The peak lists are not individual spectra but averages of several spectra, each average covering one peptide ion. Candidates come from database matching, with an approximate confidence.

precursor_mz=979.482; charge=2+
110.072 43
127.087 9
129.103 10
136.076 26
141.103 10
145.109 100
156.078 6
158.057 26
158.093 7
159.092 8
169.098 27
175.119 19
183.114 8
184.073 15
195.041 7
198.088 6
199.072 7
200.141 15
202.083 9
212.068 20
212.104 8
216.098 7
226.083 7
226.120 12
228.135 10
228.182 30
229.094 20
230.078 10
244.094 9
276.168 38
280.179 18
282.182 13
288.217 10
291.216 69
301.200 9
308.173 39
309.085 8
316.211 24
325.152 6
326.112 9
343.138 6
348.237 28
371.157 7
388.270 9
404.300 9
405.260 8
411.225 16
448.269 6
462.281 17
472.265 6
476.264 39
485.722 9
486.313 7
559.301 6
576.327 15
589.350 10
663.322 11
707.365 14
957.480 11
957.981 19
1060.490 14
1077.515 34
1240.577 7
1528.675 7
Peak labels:
* 291.22 = y1
* 348.24 = y2
* 462.28 = y3
* 576.33 = y4
* 707.37 = y5
* 1077.52 = y9
* 1240.58 = y10
* 308.17 = b1
* 476.26 = b3
* 589.35 = b4
* 559.30 = y4-17
* 1060.49 = y9-17
* 280.18 = a1
* 448.27 = a3
* 282.18 = int(PAI)
* 371.16 = int(PGSE)
* 411.23 = int(PAIE)
* 136.08 = imm(Y)
* 145.11 = whole tag
Putative peptide: (itraq4)-YPAIEYPGSEMNNGK(itraq4)
Estimated probability: 99%
Mods: an iTRAQ 4-plex tag on the N-terminus and an iTRAQ 4-plex tag on K15; Chemical formula: C81[13C]6H132N20[15N]2O27S; Theoretical neutral mass: 1956.9495 Da; Matched intensity: 46%; Bond coverage: 10 of 14; Order not shown by the fragments: P2-A3, P7-E10

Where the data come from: Species: Plasmodium falciparum. Fragmentation technique: HCD.